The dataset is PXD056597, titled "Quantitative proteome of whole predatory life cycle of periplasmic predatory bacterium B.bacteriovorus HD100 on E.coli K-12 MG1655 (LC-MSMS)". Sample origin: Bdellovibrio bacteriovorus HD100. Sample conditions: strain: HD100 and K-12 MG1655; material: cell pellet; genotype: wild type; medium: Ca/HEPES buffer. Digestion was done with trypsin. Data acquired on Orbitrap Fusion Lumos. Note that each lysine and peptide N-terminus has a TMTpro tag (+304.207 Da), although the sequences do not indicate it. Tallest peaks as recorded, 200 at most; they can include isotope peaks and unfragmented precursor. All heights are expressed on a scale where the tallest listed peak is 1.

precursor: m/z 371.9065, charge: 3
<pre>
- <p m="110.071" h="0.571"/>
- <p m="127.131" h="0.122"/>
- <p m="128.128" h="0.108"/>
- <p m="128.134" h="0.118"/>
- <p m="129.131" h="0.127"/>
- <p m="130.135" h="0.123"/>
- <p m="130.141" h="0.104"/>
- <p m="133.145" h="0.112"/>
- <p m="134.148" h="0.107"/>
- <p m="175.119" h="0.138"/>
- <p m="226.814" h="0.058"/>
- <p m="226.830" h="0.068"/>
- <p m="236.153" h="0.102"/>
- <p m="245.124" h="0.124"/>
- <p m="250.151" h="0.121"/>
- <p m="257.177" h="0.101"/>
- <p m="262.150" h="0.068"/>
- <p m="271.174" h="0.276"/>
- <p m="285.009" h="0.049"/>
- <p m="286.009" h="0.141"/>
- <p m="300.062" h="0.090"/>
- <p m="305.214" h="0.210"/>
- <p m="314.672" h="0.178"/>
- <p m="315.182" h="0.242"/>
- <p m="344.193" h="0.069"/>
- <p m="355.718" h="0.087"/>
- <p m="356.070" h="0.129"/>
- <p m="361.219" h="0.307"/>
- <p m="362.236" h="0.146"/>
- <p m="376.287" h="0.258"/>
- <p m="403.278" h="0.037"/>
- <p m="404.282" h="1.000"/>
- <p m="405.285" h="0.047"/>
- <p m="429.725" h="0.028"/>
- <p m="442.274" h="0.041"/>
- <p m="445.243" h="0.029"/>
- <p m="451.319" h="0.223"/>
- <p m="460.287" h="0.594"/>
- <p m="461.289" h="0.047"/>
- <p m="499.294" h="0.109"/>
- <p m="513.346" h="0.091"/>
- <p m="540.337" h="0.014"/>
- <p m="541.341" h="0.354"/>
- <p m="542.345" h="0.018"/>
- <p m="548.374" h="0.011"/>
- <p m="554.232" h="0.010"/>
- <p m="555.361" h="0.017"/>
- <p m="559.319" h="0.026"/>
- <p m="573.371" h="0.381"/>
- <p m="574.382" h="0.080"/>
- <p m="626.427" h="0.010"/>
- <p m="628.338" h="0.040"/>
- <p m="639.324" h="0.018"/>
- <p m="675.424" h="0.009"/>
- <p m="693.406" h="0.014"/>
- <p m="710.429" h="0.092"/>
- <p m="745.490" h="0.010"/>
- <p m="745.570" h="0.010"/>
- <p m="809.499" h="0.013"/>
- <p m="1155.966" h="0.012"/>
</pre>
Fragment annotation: 175.119 y1; 262.150 y2; 361.219 y3; 460.287 y4; 573.371 y5; 710.429 y6; 355.718 y6++; 404.282 b1; 541.341 b2; 271.174 b2++; 245.124 y2-NH3; 344.193 y3-NH3; 442.274 y4-H2O; 555.361 y5-H2O; 693.406 y6-NH3; 376.287 a1; 513.346 a2; 626.427 a3; 110.071 immonium H; 305.214 intact tag; 127.131 tag reporter; 128.128 tag reporter; 128.134 tag reporter; 129.131 tag reporter; 130.135 tag reporter; 130.141 tag reporter; 133.145 tag reporter; 134.148 tag reporter; 405.285 b1 13C; 461.289 y4 13C; 542.345 b2 13C
Putative peptide: VHLVVSR
Conf.: near certain
Other possibilities: none in contention
Modified residues: only the fixed ones | Molecular formula: C44[13C]7H89N13[15N]2O12 | Calculated monoisotopic mass: 1112.6991 Da | Mass error: -1.3 ppm | Share of listed intensity explained: 73% | Bonds covered: 6 of 6 | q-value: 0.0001 | From protein: Large Ala/Glu-rich protein (Bd1169, Q6MNR9) | Neutral mass: 1112.698 Da | Residues the ladder does not order: none